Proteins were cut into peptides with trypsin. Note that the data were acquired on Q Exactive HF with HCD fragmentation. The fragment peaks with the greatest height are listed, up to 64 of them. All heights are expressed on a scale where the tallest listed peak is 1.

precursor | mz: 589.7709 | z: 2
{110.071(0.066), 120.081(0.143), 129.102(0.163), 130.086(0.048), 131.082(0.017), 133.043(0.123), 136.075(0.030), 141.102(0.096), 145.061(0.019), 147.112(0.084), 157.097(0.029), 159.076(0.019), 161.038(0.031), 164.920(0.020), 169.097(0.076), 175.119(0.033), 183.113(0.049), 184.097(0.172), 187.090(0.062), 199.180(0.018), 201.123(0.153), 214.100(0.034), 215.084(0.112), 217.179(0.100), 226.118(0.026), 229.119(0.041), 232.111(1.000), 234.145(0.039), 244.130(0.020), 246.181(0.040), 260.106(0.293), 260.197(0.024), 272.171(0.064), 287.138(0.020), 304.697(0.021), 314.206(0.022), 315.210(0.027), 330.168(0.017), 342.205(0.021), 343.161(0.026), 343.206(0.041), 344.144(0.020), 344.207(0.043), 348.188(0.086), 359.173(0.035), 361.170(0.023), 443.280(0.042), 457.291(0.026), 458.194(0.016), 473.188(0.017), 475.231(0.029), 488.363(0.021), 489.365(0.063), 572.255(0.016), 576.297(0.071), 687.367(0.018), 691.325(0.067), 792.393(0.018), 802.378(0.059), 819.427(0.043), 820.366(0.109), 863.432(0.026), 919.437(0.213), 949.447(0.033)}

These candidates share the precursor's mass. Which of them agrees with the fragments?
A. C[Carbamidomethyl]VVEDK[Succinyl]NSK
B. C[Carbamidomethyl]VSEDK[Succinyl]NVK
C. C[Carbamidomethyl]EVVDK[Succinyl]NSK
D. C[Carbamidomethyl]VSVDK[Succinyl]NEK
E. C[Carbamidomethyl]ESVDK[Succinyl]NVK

Pick A, C[Carbamidomethyl]VVEDK[Succinyl]NSK. b and y ion matches: 9 for A, 4 for B, 5 for C, 3 for D and 2 for E.

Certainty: 0.99
Peak assignments:
147.112: y1 +K
234.145: y2 +S
348.188: y3 +N
576.297: y4 +K[Succinyl]
691.325: y5 +D
820.366: y6 +E
919.437: y7 +V
260.106: b2 +C[Carbamidomethyl]V
359.173: b3 +V
129.102: y1-H2O
130.086: y1-NH3
133.043: a1
232.111: a2
201.123: VE-CO internal
229.119: VE internal
343.161: K[Succinyl]N internal
344.144: DK[Succinyl] internal
473.188: EDK[Succinyl] internal
572.255: VEDK[Succinyl] internal